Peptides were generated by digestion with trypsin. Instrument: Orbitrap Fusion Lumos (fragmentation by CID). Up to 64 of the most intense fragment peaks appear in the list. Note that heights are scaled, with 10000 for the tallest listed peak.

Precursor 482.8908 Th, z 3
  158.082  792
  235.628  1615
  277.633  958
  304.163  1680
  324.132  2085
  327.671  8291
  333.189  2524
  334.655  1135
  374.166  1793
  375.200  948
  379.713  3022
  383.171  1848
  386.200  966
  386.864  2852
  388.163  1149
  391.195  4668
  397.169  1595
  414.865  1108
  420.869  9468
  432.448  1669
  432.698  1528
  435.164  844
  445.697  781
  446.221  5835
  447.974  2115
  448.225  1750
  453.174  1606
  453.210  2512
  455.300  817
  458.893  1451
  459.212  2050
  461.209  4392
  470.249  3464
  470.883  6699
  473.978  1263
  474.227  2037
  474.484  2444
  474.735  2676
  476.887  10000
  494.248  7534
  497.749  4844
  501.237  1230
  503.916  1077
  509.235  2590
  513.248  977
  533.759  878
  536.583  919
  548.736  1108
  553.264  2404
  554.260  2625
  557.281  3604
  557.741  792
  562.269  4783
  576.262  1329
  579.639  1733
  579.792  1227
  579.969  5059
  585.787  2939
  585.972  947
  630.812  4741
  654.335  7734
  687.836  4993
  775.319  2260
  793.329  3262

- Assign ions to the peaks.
  333.189 [y3 +GTR], 470.249 [y4 +H], 235.628 [y4++], 557.281 [y5 +S], 654.335 [y6 +P], 327.671 [y6++], 497.749 [y9++ +GPW], 562.269 [y10++ +E], 420.869 [y11+++ +H], 459.212 [y12+++ +N[+0.9840]], 324.132 [b3 +AN[+0.9840]H], 453.174 [b4 +E], 793.329 [b7 +GPW], 397.169 [b7++], 445.697 [b8++ +P], 557.741 [b10++ +SH], 553.264 [y10-H2O++], 435.164 [b4-H2O], 775.319 [b7-H2O], 388.163 [b7-H2O++], 548.736 [b10-H2O++], 476.887 [parent-H2O+++], 383.171 [internal SHGT]

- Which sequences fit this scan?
  AN[+0.9840]HEGPWPSHGTR (high, 95%)